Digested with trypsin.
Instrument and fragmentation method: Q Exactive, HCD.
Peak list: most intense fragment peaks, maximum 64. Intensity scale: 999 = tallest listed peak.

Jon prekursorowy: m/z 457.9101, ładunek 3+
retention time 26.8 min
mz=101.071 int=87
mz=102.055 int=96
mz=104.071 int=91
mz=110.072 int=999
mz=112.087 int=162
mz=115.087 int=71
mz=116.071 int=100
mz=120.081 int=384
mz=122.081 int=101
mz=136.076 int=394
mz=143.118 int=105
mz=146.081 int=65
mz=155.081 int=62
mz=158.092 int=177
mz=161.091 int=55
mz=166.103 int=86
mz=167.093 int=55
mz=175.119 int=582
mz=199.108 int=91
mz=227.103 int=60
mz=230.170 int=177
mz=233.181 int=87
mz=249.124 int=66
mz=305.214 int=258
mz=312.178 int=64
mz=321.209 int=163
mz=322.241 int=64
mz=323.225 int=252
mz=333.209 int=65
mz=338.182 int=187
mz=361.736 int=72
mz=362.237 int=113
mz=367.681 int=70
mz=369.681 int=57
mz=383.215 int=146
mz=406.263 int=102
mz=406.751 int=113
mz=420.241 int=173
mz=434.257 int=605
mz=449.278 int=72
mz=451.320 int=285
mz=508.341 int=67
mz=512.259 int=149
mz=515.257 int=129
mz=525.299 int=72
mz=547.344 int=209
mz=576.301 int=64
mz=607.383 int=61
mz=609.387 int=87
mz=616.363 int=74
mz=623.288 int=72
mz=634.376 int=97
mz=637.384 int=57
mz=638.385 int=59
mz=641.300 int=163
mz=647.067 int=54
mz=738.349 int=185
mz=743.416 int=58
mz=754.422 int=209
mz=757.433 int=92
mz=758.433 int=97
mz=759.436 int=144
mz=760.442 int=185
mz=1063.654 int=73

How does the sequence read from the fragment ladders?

Precursor m/z = 457.9101, charge = 3+, neutral mass = 1370.708 Da.

In the y series, reading runs from the C-terminus and begins at water plus a proton (19.018):
y1 175.119: +156.101 = R
y2 312.178: +137.059 = H
y3 383.215: +71.037 = A
y4 512.259: +129.044 = E
y5 641.300: +129.041 = E
y6 738.349: +97.049 = P
MH+ exceeds the last y ion by 633.37, corresponding to residues left unassigned

b series (read from the N-terminus; start 1.007, a proton):
b1 434.257: +433.250 = E with the terminal +304.21
b2 547.344: +113.087 = L/I
b3 634.376: +87.032 = S

Match: [TMTpro]-ELSPEEAHR, calculated mass 1370.711 Da. These steps cannot tell L from I.

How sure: firm, 99%
Assignments:
| m/z | ion |
|---|---|
| 110.072 | H immonium |
| 434.257 | b1 |
| 175.119 | y1 |
| 305.214 | intact tag |
| 547.344 | b2 |
| 738.349 | y6 |
| 158.092 | y1-NH3 |
| 641.300 | y5 |
| 112.087 | R-NH3 immonium |
| 512.259 | y4 |
| 383.215 | y3 |
| 406.263 | a1 |
| 634.376 | b3 |
| 102.055 | E immonium |
| 616.363 | b3-H2O |
| 623.288 | y5-H2O |
| 312.178 | y2 |
| 369.681 | y6++ |